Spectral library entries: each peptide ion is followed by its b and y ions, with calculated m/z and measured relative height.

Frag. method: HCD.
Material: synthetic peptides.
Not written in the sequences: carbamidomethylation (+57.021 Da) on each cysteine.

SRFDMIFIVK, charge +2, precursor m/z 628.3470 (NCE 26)
<peaks>
147.11/43 (y1+)
244.14/4 (b2+)
246.18/43 (y2+)
359.27/9 (y3+)
375.68/3 (b6++)
449.22/19 (b7++)
505.76/11 (b8++)
506.24/14 (b4+)
506.33/6 (y4+)
555.29/5 (b9++)
584.83/8 (y9++)
637.28/7 (b5+)
750.36/34 (b6+)
897.43/85 (b7+)
1010.51/100 (b8+)
1012.55/6 (y8+)
1109.58/59 (b9+)
</peaks>

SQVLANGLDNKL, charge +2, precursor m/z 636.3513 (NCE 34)
<peaks>
132.10/3 (y1+)
216.10/100 (b2+)
260.20/5 (y2+)
315.17/38 (b3+)
374.24/9 (y3+)
428.25/3 (b4+)
489.27/8 (y4+)
499.29/2 (b5+)
602.35/2 (y5+)
659.37/12 (y6+)
773.42/4 (y7+)
844.45/8 (y8+)
957.54/8 (y9+)
1056.60/5 (y10+)
</peaks>

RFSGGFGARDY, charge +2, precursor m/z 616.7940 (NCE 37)
<peaks>
182.08/33 (y1+)
297.11/28 (y2+)
304.18/5 (b2+)
326.66/5 (b6++)
355.17/8 (b7++)
391.21/8 (b3+)
448.23/13 (b4+)
453.21/8 (y3+)
468.74/49 (b9++)
505.25/51 (b5+)
524.25/8 (y4+)
526.26/90 (b10++)
581.27/13 (y5+)
652.32/38 (b6+)
709.34/100 (b7+)
728.34/8 (y6+)
780.38/79 (b8+)
785.36/15 (y7+)
842.38/36 (y8+)
929.41/87 (y9+)
1076.48/77 (y10+)
</peaks>

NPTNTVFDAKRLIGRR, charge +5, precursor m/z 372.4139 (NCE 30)
<peaks>
175.12/11 (y1+)
212.10/5 (b2+)
307.71/2 (y5++)
313.15/4 (b3+)
323.89/32 (y8+++)
362.23/19 (y9+++)
388.24/2 (y3+)
411.25/100 (y10+++)
427.19/3 (b4+)
444.27/4 (y11+++)
449.81/2 (y7++)
485.33/11 (y8++)
528.24/9 (b5+)
542.84/14 (y9++)
616.37/3 (y10++)
</peaks>

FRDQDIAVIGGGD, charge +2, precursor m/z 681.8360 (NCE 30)
<peaks>
134.04/18 (y1+)
191.07/44 (y2+)
248.09/23 (y3+)
304.18/2 (b2+)
305.11/47 (y4+)
388.19/3 (b6++)
418.19/42 (y5+)
419.20/9 (b3+)
423.71/11 (b7++)
473.24/12 (b8++)
517.26/6 (y6+)
662.29/21 (b5+)
775.37/14 (b6+)
846.41/51 (b7+)
945.48/100 (b8+)
1058.56/39 (b9+)
1115.58/14 (b10+)
1172.61/6 (b11+)
</peaks>